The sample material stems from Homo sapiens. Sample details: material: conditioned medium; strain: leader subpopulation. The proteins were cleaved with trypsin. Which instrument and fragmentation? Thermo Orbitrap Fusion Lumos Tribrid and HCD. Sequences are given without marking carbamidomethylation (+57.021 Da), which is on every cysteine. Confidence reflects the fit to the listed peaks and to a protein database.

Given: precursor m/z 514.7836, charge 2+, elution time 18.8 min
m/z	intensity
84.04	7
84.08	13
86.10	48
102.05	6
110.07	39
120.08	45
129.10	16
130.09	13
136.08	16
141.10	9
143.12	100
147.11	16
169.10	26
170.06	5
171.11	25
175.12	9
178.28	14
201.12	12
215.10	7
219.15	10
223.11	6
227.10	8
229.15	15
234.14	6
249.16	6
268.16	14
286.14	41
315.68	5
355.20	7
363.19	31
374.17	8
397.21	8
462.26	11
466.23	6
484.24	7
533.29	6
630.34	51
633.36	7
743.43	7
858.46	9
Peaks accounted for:
84.04: immonium E-H2O
84.08: immonium K-NH3
86.10: immonium L/I
102.05: immonium E
129.10: y1-H2O+
130.09: y1-NH3+
141.10: int PA-CO
143.12: a2+
147.11: y1+
169.10: int PA
171.11: b2+
215.10: int VD
268.16: int PAV
286.14: b3+
315.68: y6++
355.20: int PAVS
363.19: y3+
397.21: int DLPA
462.26: y4+
484.24: int PAVSE
533.29: y5+
630.34: y6+
743.43: y7+
858.46: y8+
Candidate: AVDLPAVSEK
Reliability: almost certain
Modifications: none; Elemental formula: C45H77N11O16; Calculated mass: 1027.5550 Da; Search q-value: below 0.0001; Precursor neutral mass: 1027.553 Da